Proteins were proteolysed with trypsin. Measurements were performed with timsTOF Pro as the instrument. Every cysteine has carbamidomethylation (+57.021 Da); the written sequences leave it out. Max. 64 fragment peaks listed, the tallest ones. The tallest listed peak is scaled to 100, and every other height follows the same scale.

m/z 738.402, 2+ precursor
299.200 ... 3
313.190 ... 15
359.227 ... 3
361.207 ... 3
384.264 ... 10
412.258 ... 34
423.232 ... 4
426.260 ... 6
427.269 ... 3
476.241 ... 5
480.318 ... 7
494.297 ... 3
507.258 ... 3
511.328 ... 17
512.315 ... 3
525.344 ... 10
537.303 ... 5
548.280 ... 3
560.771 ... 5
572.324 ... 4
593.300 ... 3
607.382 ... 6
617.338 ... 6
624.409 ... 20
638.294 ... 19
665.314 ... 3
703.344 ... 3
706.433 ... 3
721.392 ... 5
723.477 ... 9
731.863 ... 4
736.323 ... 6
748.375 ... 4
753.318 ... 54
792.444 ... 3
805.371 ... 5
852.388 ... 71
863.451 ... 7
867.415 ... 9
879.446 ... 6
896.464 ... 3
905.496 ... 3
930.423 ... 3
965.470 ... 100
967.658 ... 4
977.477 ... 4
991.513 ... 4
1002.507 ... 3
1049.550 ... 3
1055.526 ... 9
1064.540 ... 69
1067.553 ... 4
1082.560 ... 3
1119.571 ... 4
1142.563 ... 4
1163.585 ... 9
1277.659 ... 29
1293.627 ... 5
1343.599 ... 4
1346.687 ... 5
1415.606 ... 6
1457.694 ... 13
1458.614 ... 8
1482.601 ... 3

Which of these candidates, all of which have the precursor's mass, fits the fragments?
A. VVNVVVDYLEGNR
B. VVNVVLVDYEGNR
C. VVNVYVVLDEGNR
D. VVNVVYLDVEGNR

The answer is VVNVVLVDYEGNR, option B. Match counts for b and y ions: 7 for A, 11 for B, 6 for C and 7 for D.

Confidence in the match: high
Ion assignments: b3 at 313.19, a4 at 384.26, b4 at 412.26, b5-NH3 at 494.30, b5 at 511.33, b6-NH3 at 607.38, b6 at 624.41, y5 at 638.29, b7 at 723.48, y6 at 753.32, y7 at 852.39, y8 at 965.47, y9 at 1064.54, y11 at 1277.66